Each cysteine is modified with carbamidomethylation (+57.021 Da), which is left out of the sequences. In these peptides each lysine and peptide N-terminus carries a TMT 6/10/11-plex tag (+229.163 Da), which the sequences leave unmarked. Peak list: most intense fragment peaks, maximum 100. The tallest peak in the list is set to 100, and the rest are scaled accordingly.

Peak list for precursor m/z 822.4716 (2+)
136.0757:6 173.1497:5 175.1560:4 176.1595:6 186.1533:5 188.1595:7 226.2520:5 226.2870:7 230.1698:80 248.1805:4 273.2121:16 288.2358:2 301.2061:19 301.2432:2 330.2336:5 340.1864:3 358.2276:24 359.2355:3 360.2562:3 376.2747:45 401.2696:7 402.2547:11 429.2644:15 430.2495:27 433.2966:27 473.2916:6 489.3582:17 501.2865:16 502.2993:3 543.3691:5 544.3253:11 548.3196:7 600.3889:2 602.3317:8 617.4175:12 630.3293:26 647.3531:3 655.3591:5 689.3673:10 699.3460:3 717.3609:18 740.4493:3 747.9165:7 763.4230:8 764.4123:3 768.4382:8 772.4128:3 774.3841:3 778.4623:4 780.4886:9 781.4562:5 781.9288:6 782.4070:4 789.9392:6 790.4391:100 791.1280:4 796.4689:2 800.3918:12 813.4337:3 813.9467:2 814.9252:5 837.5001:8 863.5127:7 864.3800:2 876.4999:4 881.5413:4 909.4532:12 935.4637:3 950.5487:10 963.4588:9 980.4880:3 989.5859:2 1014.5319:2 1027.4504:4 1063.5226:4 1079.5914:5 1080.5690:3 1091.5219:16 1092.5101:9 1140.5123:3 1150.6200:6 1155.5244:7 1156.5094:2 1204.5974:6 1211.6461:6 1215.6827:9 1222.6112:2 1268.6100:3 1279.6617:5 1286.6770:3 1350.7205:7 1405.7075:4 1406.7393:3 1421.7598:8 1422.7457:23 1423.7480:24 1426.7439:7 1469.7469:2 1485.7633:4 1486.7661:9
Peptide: QAPEILGSAN[Deamidated]GK
Posterior probability: 95%
Calculated mass: 1642.9296 Da | Cleavages seen: 8 of 11 | Organism: Homo sapiens | Stretches of unproven order: P3-E4, G7-A9
Peak identities: 230.1698 cleaved tag | 330.2336 a1 | 340.1864 int(PEI) | 358.2276 b1 | 376.2747 y1 | 401.2696 a2 | 429.2644 b2 | 433.2966 y2 | 548.3196 y3 | 602.3317 y4-NH3 | 655.3591 b4 | 689.3673 y5-NH3 | 740.4493 a5 | 763.4230 y6 | 768.4382 b5 | 813.9467 precursor-NH3²⁺ | 863.5127 b6-H2O | 876.4999 y7 | 881.5413 b6 | 989.5859 y8 | 1079.5914 b9-NH3 | 1211.6461 b10 | 1215.6827 y10

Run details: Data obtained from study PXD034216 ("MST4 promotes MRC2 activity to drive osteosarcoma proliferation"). Species sampled: Homo sapiens. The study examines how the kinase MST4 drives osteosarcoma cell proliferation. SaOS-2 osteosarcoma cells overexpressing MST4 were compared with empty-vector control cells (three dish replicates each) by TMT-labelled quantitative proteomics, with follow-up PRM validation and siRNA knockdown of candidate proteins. enzyme=trypsin. Mass spectrometer: Orbitrap Fusion. Fragmentation method: HCD.